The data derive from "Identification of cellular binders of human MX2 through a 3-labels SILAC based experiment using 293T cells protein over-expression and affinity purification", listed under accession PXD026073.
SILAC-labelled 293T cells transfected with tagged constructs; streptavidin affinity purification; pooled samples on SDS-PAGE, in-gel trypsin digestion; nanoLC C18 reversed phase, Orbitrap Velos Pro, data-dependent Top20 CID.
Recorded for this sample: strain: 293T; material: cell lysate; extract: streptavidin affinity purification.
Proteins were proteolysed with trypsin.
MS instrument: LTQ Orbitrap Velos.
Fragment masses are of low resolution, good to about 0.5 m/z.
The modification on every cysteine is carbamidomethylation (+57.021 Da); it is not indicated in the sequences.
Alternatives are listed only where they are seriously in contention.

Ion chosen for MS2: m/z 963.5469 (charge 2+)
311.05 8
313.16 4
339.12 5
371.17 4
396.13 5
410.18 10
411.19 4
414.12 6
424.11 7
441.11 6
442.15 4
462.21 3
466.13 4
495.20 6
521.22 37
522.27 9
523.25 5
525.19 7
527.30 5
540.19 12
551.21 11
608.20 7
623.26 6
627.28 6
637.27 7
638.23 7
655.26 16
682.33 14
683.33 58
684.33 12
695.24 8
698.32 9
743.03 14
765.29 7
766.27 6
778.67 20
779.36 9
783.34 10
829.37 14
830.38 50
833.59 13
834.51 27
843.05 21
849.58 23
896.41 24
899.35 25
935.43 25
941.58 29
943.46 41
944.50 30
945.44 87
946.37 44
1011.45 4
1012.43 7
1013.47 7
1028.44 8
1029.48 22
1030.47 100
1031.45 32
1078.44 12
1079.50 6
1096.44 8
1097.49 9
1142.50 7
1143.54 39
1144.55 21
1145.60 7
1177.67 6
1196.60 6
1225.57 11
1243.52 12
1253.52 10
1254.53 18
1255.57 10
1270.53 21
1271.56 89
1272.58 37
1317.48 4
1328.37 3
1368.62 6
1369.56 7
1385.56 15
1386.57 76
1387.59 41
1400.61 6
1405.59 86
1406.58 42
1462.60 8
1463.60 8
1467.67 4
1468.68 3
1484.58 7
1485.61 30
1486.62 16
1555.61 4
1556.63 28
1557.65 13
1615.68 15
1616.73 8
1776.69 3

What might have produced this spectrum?
GALQAVDQLSLFR[Label:13C(6)]PLCK[Label:2H(4)]
Reliability: 99%

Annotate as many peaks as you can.
311.05 [y2]; 441.11 [b5]; 521.22 [y4]; 540.19 [b6]; 637.27 [b7-H2O]; 638.23 [b7-NH3]; 655.26 [b7]; 683.33 [y5]; 684.33 [y5 isotope]; 765.29 [b8-H2O]; 778.67 [y13++]; 783.34 [b8]; 830.38 [y6]; 843.05 [y14++]; 896.41 [b9]; 899.35 [y15++]; 943.46 [y7]; 944.50 [y7 isotope]; 1012.43 [y8-H2O]; 1030.47 [y8]; 1031.45 [y8 isotope]; 1078.44 [b11-H2O]; 1096.44 [b11]; 1143.54 [y9]; 1144.55 [y9 isotope]; 1225.57 [b12-H2O]; 1243.52 [b12]; 1253.52 [y10-H2O]; 1254.53 [y10-NH3]; 1255.57 [y10-NH3 isotope]; 1271.56 [y10]; 1272.58 [y10 isotope]; 1368.62 [y11-H2O]; 1369.56 [y11-NH3]; 1386.57 [y11]; 1387.59 [y11 isotope]; 1405.59 [b13]; 1406.58 [b13 isotope]; 1467.67 [y12-H2O]; 1484.58 [b14-H2O]; 1485.61 [y12 or b14-NH3]; 1556.63 [y13]; 1557.65 [y13 isotope]; 1615.68 [b15]; 1616.73 [b15 isotope]

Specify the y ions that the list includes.
y2, y4, y5, y6, y7, y8, y9, y10, y11, y13, y14 and y15.

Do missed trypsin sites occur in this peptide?
Count: 0.

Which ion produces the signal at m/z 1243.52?
The signal at m/z 1243.52 is annotated b12: the first 12 residues (GALQAVDQLSLF), charge 1+.

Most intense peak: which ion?
m/z 1030.47 is due to y8, that is, the last 8 residues (SLFRPLCK), charge 1+.